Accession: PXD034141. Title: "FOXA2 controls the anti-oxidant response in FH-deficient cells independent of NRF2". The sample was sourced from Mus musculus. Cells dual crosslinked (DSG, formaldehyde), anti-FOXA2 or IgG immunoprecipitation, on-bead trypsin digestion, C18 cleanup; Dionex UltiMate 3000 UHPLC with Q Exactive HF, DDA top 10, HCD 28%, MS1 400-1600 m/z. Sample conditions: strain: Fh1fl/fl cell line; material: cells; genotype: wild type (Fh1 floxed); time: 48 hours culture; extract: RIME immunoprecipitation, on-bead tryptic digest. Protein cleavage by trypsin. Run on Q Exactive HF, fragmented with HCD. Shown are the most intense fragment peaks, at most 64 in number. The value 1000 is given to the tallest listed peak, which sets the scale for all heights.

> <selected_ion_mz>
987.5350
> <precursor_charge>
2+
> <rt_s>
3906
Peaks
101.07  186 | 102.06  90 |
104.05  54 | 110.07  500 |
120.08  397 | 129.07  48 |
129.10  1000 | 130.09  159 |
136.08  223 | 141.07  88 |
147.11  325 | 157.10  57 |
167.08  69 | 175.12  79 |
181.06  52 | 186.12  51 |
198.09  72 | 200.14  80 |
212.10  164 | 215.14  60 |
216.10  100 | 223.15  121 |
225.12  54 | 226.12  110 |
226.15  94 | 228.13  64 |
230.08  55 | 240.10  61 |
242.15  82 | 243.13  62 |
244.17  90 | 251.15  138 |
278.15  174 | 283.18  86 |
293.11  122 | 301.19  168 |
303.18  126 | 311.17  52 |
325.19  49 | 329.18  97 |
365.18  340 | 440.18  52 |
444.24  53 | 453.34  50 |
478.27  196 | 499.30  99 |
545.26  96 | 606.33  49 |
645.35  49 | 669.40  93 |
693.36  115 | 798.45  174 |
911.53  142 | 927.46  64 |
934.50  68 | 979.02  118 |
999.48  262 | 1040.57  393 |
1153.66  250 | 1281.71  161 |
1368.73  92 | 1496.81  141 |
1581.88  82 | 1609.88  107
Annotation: imm. Q at 101.07, imm. E at 102.06, imm. M at 104.05, y1-H2O at 129.10, y1-NH3 at 130.09, y1 at 147.11, y2 at 278.15, internal LQS-H2O at 311.17, internal LQS at 329.18, y3 at 365.18, y4 at 478.27, b4 at 499.30, y5 at 606.33, b6 at 669.40, y6 at 693.36, b7 at 798.45, b8 at 911.53, y8 at 934.50, precursor-NH3++ at 979.02, b9 at 1040.57, b10 at 1153.66, b11 at 1281.71, b12 at 1368.73, b13 at 1496.81, a14 at 1581.88, b14 at 1609.88
Ranking:
* RTLQGLEIELQSQLSMK | uncertain, 50%
* RTIQGLEIELQSQLSMK | uncertain, 50%
Measured neutral mass: 1973.055 Da